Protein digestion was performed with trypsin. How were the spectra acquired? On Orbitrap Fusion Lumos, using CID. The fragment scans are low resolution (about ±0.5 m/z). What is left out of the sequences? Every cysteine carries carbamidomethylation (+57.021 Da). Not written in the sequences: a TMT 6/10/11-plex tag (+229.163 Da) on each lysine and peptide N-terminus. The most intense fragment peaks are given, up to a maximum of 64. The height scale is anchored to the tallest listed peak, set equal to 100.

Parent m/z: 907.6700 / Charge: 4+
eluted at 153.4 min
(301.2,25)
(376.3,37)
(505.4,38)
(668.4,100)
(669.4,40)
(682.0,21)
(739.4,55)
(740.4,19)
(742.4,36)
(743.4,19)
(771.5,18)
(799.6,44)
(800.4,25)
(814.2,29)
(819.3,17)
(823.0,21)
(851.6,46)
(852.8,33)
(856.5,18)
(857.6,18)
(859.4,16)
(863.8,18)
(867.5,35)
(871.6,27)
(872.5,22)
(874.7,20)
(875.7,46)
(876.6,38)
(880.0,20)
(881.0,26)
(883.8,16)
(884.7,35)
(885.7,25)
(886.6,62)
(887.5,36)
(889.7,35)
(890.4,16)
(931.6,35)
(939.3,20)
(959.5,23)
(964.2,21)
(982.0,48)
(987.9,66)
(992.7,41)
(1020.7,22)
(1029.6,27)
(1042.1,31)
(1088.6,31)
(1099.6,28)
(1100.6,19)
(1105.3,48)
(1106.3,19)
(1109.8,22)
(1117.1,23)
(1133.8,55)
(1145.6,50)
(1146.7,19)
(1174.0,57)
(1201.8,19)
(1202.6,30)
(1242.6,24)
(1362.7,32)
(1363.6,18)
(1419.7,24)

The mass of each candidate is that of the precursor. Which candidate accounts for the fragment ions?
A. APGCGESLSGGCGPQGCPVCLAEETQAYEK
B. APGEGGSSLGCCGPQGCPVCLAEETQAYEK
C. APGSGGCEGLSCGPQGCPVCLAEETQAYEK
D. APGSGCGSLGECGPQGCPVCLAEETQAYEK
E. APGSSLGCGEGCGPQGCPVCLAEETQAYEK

E = APGSSLGCGEGCGPQGCPVCLAEETQAYEK.

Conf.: 99%
Identified fragments: 668.4 y3, 739.4 y4, 1133.8 y18^2, 1145.6 b10, 1105.3 y17^2, 851.6 b16^2, 992.7 y15^2, 669.4 y3 isotope, 505.4 y2, 376.3 y1, 742.4 b6, 867.5 y5, 931.6 b17^2, 1362.7 b12, 1202.6 b11, 1029.6 b19^2, 301.2 b1, 1419.7 b13, 959.5 b8, 1020.7 b19-H2O^2, 1109.8 b20^2, 964.2 y14^2, 823.0 b15^2, 682.0 b12^2, 743.4 b6 isotope, 740.4 y4 isotope, 1146.7 b10 isotope, 1201.8 b22^2, 1363.6 b12 isotope, 771.5 a7